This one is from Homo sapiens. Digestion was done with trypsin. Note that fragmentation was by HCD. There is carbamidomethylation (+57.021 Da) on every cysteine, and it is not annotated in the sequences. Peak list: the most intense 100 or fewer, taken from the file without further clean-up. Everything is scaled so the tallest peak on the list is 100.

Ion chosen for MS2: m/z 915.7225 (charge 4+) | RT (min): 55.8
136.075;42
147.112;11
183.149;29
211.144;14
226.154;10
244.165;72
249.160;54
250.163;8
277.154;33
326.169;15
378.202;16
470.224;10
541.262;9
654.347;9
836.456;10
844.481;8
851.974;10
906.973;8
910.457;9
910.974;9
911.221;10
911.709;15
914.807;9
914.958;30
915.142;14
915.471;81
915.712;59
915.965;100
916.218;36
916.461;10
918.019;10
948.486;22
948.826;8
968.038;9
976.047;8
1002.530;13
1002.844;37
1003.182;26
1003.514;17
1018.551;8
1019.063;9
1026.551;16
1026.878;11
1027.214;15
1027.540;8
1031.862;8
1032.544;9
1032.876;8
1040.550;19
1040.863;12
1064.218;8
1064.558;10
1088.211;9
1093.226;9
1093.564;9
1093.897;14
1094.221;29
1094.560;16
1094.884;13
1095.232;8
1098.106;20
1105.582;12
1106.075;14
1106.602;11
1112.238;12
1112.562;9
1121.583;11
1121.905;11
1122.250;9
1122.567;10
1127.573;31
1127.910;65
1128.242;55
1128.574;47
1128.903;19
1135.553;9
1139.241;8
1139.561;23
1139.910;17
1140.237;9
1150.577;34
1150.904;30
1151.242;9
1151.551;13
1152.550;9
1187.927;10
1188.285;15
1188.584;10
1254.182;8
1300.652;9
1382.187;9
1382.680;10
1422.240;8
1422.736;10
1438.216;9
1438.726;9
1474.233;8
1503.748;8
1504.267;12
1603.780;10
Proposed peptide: PLDGSALYTGSALDFVRNNLFTSSAGYRAAEGIPK as its M+1 isotope [90%]
Modifications: none
Elemental formula: C163H252N44O52
Monoisotopic mass: 3657.8427 Da
Share of listed intensity explained: 22%
Protein: Collagen alpha-3(VI) chain (COL6A3, P12111)
Organism: Homo sapiens
Observed mass: 3658.861 Da (M+1 peak)
Order not fixed by the main ion series: G4-S5, Y8-V16, N18-S24, A25-I33
Peak labels:
ion	m/z
y1	147.112
y2	244.165
y11³⁺	378.202
y18²⁺	948.486
y19²⁺	1026.551
y34³⁺	1187.927
b2	211.144
b3	326.169
b5	470.224
b6	541.262
b7	654.347
b33³⁺	1139.241
y2-H2O	226.154
a2	183.149
precursor-H2O⁴⁺	910.974
precursor-NH3⁴⁺	911.221
precursor⁴⁺	915.471
imm. Y	136.075